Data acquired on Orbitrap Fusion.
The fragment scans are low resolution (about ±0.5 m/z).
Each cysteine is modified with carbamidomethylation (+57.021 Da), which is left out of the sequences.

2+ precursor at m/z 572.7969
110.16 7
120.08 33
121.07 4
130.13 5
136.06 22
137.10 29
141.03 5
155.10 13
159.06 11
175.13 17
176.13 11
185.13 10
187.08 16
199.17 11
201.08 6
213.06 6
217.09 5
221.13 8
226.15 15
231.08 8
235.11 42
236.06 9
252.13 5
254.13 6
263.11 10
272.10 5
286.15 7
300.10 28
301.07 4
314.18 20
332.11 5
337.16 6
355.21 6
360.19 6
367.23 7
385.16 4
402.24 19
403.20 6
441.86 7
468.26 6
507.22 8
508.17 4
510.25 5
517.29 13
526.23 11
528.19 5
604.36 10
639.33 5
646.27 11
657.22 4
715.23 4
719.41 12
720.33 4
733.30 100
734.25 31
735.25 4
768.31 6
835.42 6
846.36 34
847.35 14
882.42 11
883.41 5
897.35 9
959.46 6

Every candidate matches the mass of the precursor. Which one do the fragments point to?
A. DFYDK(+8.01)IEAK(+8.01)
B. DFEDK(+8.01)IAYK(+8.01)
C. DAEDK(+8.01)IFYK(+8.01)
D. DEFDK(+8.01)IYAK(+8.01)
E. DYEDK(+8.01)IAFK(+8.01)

A, i.e. DFYDK(+8.01)IEAK(+8.01).

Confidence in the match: 0.99
Ions assigned:
m/z 120.08: F immonium
m/z 136.06: Y immonium
m/z 137.10: y_1-H2O
m/z 155.10: y_1
m/z 226.15: y_2
m/z 235.11: a_2
m/z 263.11: b_2
m/z 337.16: y_3-H2O
m/z 355.21: y_3
m/z 360.19: y_6++
m/z 441.86: y_7++
m/z 468.26: y_4
m/z 604.36: y_5
m/z 719.41: y_6
m/z 720.33: y_6 iso1
m/z 882.42: y_7
m/z 883.41: y_7 iso1